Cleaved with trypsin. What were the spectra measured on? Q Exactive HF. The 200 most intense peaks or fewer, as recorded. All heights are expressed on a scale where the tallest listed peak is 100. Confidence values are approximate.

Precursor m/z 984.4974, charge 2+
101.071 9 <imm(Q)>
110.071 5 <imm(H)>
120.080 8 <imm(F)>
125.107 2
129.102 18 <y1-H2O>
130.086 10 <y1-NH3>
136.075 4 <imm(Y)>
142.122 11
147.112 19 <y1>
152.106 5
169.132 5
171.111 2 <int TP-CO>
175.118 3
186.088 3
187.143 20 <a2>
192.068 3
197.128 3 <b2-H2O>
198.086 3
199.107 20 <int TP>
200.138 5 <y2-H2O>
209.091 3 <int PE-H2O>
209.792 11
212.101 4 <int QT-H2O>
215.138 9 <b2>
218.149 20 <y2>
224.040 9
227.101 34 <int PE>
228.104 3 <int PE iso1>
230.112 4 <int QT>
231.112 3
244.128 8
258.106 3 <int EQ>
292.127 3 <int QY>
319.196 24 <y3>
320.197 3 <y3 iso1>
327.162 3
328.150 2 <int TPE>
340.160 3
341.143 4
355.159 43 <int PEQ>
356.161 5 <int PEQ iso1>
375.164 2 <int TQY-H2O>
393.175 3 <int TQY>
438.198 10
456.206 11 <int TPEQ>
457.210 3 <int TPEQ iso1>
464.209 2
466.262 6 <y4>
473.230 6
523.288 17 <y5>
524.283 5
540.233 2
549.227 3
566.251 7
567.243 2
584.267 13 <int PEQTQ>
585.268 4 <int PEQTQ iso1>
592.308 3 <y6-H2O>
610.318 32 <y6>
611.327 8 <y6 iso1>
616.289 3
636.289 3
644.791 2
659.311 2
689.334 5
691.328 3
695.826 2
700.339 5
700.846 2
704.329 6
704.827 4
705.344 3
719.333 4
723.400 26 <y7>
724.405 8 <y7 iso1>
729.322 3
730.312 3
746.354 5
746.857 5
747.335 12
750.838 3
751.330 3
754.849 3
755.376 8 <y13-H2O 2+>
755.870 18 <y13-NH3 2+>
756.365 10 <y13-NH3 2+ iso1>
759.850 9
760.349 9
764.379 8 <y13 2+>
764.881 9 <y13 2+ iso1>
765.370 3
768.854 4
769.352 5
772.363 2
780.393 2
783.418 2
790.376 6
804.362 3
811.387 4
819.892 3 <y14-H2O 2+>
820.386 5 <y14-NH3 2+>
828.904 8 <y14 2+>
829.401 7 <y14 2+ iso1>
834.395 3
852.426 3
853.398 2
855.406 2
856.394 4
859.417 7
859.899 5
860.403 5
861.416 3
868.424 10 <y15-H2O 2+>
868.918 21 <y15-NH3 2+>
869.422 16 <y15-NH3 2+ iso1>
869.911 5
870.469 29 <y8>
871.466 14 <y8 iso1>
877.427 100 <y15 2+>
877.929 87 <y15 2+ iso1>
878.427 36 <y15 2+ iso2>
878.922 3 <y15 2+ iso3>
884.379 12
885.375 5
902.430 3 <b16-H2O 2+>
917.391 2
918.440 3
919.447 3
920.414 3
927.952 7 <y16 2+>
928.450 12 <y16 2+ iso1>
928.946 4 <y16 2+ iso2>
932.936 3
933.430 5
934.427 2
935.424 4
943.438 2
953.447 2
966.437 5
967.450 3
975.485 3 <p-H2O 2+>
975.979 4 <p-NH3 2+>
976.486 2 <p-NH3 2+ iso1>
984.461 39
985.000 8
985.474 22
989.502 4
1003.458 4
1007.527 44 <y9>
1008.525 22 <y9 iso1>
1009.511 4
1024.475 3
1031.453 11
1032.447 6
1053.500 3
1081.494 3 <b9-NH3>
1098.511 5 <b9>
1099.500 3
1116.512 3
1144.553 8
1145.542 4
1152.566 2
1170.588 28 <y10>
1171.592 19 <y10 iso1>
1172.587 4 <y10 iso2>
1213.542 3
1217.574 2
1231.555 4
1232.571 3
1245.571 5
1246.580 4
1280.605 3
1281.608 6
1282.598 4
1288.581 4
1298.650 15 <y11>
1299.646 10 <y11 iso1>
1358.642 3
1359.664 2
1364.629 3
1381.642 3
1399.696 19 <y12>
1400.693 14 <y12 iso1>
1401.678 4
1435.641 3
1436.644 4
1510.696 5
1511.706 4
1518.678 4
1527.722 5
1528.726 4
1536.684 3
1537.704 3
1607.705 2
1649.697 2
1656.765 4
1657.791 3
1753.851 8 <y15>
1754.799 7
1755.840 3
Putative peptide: LTPEQTQYHFLSGFTAK (prob. 99%)
Chemical formula: C91H134N22O27
Monoisotopic mass: 1966.9789 Da
Explained intensity: 64%
Bonds covered: 16 of 16
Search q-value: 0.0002
Observed mass: 1966.980 Da